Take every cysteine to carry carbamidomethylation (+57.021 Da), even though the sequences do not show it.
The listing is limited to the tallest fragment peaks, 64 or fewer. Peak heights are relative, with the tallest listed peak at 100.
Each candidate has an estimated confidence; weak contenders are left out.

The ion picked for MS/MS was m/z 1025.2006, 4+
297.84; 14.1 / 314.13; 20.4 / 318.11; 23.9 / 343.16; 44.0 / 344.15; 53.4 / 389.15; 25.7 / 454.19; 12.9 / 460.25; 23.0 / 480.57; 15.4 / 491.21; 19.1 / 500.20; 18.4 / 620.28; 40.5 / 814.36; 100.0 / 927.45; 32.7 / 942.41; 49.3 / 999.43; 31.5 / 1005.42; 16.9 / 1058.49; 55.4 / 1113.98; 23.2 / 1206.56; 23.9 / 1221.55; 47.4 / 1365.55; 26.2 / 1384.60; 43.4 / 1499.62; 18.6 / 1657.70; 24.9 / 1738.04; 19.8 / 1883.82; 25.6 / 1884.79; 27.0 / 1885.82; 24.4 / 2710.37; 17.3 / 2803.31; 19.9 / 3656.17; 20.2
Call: VEDFSSGSGGSNSATVYNIDINPESADYYMIGHCIDGR [high, 90%]
Modifications: only the fixed ones; Theoretical neutral mass: 4096.7691 Da; Mass error: +1.0 ppm; Share of listed intensity explained: 71%; Backbone bonds with an ion: 12 of 37; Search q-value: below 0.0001; Order not fixed by the main ion series: V1-D3, S5-I21, P23-E24, S25-D27, G32-H33, I35-R38
Interpreted peaks: y4 at 460.25; y5 at 620.28; y7 at 814.36; y8 at 927.45; y9 at 1058.49; y10 at 1221.55; y11 at 1384.60; y14 at 1657.70; y16 at 1883.82; y16++ at 942.41; y17++ at 999.43; b3 at 344.15; b4 at 491.21; b15-H2O at 1365.55; int PES at 314.13; int NID at 343.16; int CID at 389.15; int PESAD at 500.20

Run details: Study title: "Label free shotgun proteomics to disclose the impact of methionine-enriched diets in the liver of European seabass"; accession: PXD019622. The sample originates from Dicentrarchus labrax. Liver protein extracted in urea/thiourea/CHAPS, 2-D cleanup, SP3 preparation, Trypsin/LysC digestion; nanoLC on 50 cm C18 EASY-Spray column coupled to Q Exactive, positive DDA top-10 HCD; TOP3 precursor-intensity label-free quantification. Conditions of this sample: material: liver; time: 85 days of feeding. Digestion protease: trypsin. The peptides were measured on Q Exactive.